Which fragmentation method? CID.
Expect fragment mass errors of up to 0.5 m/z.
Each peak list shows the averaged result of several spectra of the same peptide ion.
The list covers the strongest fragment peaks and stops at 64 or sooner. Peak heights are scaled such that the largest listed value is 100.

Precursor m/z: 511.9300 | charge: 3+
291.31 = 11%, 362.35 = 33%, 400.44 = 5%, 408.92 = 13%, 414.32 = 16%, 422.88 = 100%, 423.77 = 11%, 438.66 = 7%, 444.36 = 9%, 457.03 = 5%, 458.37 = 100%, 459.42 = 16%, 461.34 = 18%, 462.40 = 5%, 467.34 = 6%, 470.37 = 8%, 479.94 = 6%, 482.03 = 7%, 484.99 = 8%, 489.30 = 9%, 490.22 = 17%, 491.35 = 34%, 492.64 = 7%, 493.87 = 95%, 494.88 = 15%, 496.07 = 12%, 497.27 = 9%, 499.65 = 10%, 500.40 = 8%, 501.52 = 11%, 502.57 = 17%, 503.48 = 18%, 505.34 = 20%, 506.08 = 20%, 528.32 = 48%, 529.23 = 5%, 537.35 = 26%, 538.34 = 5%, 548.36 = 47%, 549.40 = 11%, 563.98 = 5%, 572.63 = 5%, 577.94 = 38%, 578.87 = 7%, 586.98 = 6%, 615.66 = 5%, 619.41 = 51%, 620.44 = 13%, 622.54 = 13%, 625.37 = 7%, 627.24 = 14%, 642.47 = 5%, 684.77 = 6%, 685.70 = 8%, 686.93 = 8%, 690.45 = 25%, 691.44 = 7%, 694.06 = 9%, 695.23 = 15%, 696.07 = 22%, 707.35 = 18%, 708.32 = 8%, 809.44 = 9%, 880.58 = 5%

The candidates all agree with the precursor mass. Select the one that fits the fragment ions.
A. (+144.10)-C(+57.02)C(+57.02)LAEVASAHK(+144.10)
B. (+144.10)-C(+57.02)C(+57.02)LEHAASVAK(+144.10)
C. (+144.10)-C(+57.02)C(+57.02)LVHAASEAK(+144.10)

B

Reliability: 99%
Interpreted peaks: 291.31 [y1], 362.35 [y2], 414.32 [y7^2+], 422.88 [b5^2+], 444.36 [y3-NH3], 458.37 [b6^2+], 461.34 [y3], 462.40 [y3 iso1], 493.87 [b7^2+], 506.08 [prec-H2O^3+], 528.32 [b8-H2O^2+], 537.35 [b8^2+], 548.36 [y4], 549.40 [y4 iso1], 577.94 [b9-H2O^2+], 586.98 [b9^2+], 619.41 [y5], 620.44 [y5 iso1], 622.54 [b10^2+], 690.45 [y6], 691.44 [y6 iso1], 707.35 [b4], 708.32 [b4 iso1]